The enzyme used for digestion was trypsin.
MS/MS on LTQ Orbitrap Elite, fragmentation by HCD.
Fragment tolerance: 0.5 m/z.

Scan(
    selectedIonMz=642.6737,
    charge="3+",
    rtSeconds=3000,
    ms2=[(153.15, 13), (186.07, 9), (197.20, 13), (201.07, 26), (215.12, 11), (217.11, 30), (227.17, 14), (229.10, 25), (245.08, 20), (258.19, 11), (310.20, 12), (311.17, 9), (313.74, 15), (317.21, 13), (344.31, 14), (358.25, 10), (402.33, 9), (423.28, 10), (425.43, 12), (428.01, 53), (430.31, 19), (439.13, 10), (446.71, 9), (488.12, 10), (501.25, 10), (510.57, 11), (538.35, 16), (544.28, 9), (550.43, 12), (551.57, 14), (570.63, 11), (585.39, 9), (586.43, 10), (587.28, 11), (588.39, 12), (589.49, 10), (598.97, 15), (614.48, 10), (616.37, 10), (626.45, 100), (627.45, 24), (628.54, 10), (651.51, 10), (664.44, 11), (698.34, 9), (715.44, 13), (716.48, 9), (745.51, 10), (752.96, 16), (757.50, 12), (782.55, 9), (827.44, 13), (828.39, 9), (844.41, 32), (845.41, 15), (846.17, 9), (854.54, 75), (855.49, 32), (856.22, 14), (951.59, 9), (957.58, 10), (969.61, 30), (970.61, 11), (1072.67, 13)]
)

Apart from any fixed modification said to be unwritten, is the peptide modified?
The answer is no.

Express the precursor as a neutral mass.
Taking the proton mass 1.00728 off the m/z and then multiplying by 3 gives 1924.999 Da.

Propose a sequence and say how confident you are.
{"MIVNEQEIDPMPVIIGK": "high, 99%"}

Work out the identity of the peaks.
217.11 (a_2), 227.17 (b_2-H2O), 245.08 (b_2), 313.74 (y_6++), 317.21 (y_3), 344.31 (b_3), 428.01 (y_8++), 430.31 (y_4), 585.39 (b_10++), 587.28 (b_5), 626.45 (y_6), 627.45 (y_6 iso1), 698.34 (b_6-NH3), 715.44 (b_6), 757.50 (y_7), 844.41 (b_7), 845.41 (b_7 iso1), 854.54 (y_8), 855.49 (y_8 iso1), 957.58 (b_8), 969.61 (y_9), 970.61 (y_9 iso1)